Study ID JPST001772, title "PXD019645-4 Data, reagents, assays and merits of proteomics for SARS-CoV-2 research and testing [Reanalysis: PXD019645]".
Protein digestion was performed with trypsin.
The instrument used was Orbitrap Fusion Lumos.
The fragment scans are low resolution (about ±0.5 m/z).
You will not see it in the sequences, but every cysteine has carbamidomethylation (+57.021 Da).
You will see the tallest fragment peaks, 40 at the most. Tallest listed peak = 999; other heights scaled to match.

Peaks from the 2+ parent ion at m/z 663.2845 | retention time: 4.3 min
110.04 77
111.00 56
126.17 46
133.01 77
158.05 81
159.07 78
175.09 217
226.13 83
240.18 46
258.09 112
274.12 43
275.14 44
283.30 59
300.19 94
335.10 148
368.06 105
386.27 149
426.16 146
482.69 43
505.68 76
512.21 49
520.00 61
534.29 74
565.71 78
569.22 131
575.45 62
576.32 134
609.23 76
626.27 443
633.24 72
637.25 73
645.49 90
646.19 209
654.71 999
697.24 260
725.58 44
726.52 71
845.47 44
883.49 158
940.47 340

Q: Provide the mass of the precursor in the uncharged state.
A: 1324.554 Da, found by subtracting 1.00728 from the m/z and multiplying the difference by 2.

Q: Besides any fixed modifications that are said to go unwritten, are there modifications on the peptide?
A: Negative.

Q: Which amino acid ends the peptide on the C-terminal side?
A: Arginine, i.e. R.

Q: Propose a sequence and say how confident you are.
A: CPQGWAGPHCR (confidence 99%)

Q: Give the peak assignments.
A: y1 = 175.09, y2 = 335.10, y4 = 569.22, y5 = 626.27, y6 = 697.24, y7 = 883.49, y8 = 940.47, b2 = 258.09, b3 = 386.27, b10++ = 576.32, y1-NH3 = 158.05, y5-NH3 = 609.23, b2-H2O = 240.18, b3-H2O = 368.06, b4-NH3 = 426.16, a1 = 133.01, parent-H2O++ = 654.71, imm. H = 110.04

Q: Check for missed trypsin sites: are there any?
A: Count: 0.

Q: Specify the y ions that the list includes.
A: y1, y2, y4, y5, y6, y7 and y8.

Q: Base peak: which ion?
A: The peak at m/z 654.71 is the ion parent-H2O++, which here means the whole peptide after loss of water.